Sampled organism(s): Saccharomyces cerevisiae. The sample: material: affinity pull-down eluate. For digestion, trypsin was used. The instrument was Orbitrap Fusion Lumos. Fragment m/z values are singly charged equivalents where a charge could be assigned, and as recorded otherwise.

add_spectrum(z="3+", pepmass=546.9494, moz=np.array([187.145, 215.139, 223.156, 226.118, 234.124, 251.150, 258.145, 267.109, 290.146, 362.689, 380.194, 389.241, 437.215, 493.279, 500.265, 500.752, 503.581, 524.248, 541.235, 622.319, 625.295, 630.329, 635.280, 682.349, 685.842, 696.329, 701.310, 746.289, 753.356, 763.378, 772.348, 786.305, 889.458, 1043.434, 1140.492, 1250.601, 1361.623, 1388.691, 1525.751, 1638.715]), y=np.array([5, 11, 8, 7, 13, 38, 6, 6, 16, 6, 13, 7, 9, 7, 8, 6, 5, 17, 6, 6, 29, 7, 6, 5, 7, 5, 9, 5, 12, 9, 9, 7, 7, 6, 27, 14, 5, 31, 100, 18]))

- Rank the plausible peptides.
  LHELEQENKELEK (prob. 99%)

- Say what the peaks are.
  m/z 389.241: y3
m/z 889.458: y7
m/z 630.329: y10++
m/z 1388.691: y11
m/z 1525.751: y12
m/z 763.378: y12++
m/z 251.150: b2
m/z 380.194: b3
m/z 493.279: b4
m/z 622.319: b5
m/z 1250.601: b10
m/z 682.349: b11++
m/z 258.145: y2-H2O
m/z 500.752: y8-NH3++
m/z 685.842: y11-H2O++
m/z 223.156: a2
m/z 267.109: int. HE

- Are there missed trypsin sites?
  Yes, 1; the enzyme did not cut after K9.

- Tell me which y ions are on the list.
  y3, y7, y10, y11 and y12.

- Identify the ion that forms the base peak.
  At m/z 1525.751: y12, corresponding to the last 12 residues (HELEQENKELEK), charge 1+.